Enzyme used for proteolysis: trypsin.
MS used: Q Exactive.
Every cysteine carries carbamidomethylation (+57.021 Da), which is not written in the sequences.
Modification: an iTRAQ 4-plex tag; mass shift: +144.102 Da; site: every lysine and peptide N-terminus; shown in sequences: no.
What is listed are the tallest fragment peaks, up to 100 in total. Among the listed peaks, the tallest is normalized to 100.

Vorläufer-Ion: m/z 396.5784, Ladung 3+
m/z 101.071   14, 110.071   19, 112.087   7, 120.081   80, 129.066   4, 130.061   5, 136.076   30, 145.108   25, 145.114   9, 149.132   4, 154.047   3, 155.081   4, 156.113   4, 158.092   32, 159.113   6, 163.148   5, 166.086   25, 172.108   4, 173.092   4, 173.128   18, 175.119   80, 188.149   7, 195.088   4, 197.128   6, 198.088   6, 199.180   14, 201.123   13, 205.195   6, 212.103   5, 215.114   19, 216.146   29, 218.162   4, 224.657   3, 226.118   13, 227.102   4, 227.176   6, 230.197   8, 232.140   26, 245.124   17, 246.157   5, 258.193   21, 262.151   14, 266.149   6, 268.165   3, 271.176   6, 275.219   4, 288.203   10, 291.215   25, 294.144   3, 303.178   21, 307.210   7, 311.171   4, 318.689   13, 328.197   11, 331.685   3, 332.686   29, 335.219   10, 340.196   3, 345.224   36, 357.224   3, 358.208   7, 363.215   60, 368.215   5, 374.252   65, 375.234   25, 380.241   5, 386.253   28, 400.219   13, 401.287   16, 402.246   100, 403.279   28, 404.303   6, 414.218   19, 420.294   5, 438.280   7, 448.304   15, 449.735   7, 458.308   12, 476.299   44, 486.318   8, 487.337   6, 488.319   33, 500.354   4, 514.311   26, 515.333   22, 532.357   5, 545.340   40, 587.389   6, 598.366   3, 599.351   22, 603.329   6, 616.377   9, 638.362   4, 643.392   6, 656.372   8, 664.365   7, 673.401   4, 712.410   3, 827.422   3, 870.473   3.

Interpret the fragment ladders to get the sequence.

A precursor at m/z 396.5784 with charge 3+ means a neutral mass of 1186.713 Da.

y series (read from the C-terminus; start 19.018, water plus a proton):
y1 175.119: +156.101 = R
y2 232.140: +57.021 = G
y3 345.224: +113.084 = L/I
y4 458.308: +113.084 = L/I
y5 545.340: +87.032 = S
y6 673.401: +128.061 = Q
MH+ minus the last y ion: 514.32 = a stretch of undetermined residues

b ions in order from the N-terminus, measured from a proton (1.007):
b1 246.157: +245.150 = T with the terminal +144.10
b2 303.178: +57.021 = G
b3 402.246: +99.068 = V
b4 515.333: +113.087 = L/I
b5 643.392: +128.059 = Q

Answer: the peptide is TGVLQSLLGR, with calculated mass 1186.716 Da. The ladders do not distinguish L from I.

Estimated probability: 99%
Peak labels: 101.071 is imm(Q), 112.087 is imm(R-NH3), 145.108 is cleaved tag, 158.092 is y_1-NH3, 175.119 is y_1, 215.114 is y_2-NH3, 218.162 is a_1, 232.140 is y_2, 246.157 is b_1, 303.178 is b_2, 328.197 is y_3-NH3, 345.224 is y_3, 374.252 is a_3, 402.246 is b_3, 458.308 is y_4, 487.337 is a_4, 515.333 is b_4, 545.340 is y_5, 643.392 is b_5, 656.372 is y_6-NH3, 673.401 is y_6, 712.410 is b_6-H2O